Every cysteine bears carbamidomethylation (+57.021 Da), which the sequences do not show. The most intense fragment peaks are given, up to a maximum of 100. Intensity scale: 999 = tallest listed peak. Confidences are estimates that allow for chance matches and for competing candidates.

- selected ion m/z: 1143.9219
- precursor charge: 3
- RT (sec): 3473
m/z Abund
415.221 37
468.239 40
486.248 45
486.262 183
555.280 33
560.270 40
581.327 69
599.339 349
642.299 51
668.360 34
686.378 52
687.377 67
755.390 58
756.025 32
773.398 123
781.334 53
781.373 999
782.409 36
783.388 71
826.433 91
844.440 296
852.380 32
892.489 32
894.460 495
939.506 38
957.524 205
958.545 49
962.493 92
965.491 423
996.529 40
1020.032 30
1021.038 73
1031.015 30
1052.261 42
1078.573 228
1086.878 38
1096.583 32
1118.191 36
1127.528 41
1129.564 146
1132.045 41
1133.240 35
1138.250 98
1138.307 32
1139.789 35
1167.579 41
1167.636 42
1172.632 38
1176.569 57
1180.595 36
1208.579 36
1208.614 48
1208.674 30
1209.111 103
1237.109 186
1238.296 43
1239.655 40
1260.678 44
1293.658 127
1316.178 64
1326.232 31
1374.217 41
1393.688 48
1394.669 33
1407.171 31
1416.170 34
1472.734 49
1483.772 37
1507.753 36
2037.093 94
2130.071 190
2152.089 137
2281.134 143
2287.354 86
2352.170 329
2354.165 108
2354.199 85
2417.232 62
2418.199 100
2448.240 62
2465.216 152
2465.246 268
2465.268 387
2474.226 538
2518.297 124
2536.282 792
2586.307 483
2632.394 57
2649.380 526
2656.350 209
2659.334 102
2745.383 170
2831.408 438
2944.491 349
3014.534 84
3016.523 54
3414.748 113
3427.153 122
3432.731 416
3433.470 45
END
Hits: {"TAIEALSSALGGTQSLHTNALDEAIALPTDYSAK": "confident, 99%"}
Mods: none; Calculated monoisotopic mass: 3428.7311 Da; Explained intensity: 68%; Measured neutral mass: 3428.744 Da; Stretches of unproven order: T1-E4, G12-T13, S15-A20, P28-D30, Y31-K34
Assignments: y4 at 468.239; y7 at 781.373; y8 at 894.460; y9 at 965.491; y10 at 1078.573; y13 at 1393.688; y20 at 2130.071; y21(2+) at 1129.564; y23(2+) at 1208.614; y24(2+) at 1237.109; y25 at 2586.307; y25(2+) at 1293.658; y28 at 2831.408; y29 at 2944.491; y29(2+) at 1472.734; b4 at 415.221; b5 at 486.262; b6 at 599.339; b7 at 686.378; b8 at 773.398; b9 at 844.440; b10 at 957.524; b13 at 1172.632; b20(2+) at 962.493; b21 at 2037.093; b22 at 2152.089; b23 at 2281.134; b24 at 2352.170; b24(2+) at 1176.569; b25 at 2465.246; b26 at 2536.282; b27 at 2649.380; b6-18 at 581.327; b7-18 at 668.360; b8-18 at 755.390; b9-18 at 826.433; b10-18 at 939.506; b11-18 at 996.529; b16-17 at 1483.772; b23-18(2+) at 1132.045; b24-18(2+) at 1167.579; b25-17 at 2448.240; b26-18 at 2518.297; b27-17 at 2632.394; b27-18(2+) at 1316.178; prec-17(3+) at 1138.250; y23(2+) iso1 at 1209.111

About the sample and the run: Sample: Chryseobacterium nematophagum. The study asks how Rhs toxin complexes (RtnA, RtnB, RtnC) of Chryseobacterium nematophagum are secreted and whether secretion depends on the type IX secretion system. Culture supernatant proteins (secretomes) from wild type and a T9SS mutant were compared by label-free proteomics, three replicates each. The sample: material: culture supernatant (secreted proteins); time: overnight culture; extract: TCA precipitation. Digestion of the proteins employed trypsin. Instrument | timsTOF HT.